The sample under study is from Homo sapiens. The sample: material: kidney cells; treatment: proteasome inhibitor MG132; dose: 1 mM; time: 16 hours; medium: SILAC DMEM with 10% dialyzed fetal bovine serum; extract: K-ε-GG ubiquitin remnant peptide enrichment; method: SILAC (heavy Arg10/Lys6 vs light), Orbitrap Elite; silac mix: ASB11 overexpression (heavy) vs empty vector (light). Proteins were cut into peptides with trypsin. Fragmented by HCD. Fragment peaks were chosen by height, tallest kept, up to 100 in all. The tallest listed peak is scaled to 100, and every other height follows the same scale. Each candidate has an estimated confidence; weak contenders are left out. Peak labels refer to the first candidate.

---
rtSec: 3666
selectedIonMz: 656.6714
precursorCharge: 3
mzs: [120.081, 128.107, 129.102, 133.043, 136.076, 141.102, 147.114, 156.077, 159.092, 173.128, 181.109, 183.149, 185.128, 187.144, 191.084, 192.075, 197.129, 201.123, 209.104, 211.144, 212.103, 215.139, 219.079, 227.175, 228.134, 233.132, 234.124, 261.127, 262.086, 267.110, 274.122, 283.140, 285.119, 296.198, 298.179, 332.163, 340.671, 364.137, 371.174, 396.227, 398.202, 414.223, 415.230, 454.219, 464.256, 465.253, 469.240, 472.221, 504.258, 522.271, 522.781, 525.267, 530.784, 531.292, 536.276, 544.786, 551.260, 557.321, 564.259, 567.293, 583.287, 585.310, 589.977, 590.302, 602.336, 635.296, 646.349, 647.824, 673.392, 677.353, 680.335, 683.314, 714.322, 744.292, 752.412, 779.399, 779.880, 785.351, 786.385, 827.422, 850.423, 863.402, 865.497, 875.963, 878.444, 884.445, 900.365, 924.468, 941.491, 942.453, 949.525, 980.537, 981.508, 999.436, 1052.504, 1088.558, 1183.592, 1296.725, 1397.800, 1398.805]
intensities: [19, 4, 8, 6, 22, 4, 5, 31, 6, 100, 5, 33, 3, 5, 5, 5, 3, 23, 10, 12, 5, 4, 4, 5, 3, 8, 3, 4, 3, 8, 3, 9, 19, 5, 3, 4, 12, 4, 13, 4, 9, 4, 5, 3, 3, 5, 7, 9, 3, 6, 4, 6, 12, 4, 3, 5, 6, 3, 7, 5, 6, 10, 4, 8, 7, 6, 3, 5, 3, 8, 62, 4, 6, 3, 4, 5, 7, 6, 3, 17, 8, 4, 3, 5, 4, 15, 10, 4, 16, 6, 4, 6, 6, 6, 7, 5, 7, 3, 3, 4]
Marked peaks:
156.077 y1
285.119 y2
398.202 y3
469.240 y4
583.287 y5
680.335 y6
340.671 y6^2
1183.592 y9
884.445 y14^2
201.123 b2
298.179 b3
267.110 y2-H2O
283.140 y5-H2O^2
173.128 a2
183.149 int. IP-CO
185.128 int. AI
187.144 int. TL-CO
197.129 int. TL-H2O
211.144 int. IP
212.103 int. PN
215.139 int. TL
262.086 int. C[Carbamidomethyl]T
274.122 int. IC[Carbamidomethyl]
371.174 int. PIC[Carbamidomethyl]
396.227 int. PNAI
472.221 int. PIC[Carbamidomethyl]T
504.258 int. K[GG]NF
525.267 int. PNAIE
585.310 int. PIC[Carbamidomethyl]TL
120.081 Imm-F
133.043 Imm-C(cam)
Leading candidate: SIPIC[Carbamidomethyl]TLK[GG]NFPNAIEH
Certainty: high
Monoisotopic mass: 1966.9935 Da
Error: -0.6 ppm
Share of listed intensity explained: 54%
Neutral mass: 1966.992 Da
Peptide ends: one end was not made by the enzyme
Order not shown by the fragments: S1-I2, I4-L7, K8-F10